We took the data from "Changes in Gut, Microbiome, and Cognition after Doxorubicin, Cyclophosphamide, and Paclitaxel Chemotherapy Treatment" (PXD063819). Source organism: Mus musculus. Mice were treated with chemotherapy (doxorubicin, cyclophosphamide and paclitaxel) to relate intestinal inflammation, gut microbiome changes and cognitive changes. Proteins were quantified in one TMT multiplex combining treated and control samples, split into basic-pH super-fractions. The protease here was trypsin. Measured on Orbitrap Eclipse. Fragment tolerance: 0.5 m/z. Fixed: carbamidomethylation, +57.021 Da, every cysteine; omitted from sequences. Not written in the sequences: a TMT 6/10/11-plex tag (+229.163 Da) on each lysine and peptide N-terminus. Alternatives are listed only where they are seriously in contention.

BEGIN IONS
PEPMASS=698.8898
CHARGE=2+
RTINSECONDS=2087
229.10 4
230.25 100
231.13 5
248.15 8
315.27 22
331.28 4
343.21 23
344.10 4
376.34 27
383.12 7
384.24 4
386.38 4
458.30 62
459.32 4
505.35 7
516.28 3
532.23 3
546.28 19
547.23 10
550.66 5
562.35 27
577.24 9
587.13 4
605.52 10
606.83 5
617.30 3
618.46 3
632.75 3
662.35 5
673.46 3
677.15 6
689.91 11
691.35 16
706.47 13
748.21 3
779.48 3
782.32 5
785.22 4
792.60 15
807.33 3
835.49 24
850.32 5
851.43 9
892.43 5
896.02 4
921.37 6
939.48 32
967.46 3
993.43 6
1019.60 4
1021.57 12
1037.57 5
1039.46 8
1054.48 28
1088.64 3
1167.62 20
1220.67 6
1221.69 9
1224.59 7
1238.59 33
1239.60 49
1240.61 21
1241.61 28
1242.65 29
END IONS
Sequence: LDFTEGEK, probability 99%
Modified residues: only the fixed ones; Molecular formula: C57[13C]8H103N11[15N]2O20; Explained intensity: 43%; Bonds covered: 7 of 7; Source protein: Carboxylic ester hydrolase (Ces2b, Q6PDB7); Residues: 471-478; Protein's organism: Mus musculus; Order not shown by the fragments: none
Peaks accounted for: {"315.27": "a1", "343.21": "b1", "376.34": "y1", "458.30": "b2", "459.32": "b2 13C", "505.35": "y2", "562.35": "y3", "577.24": "a3", "605.52": "b3", "673.46": "y4-H2O", "689.91": "precursor-H2O^2", "691.35": "y4", "706.47": "b4", "792.60": "y5", "835.49": "b5", "892.43": "b6", "939.48": "y6", "1021.57": "b7", "1037.57": "y7-NH3", "1054.48": "y7"}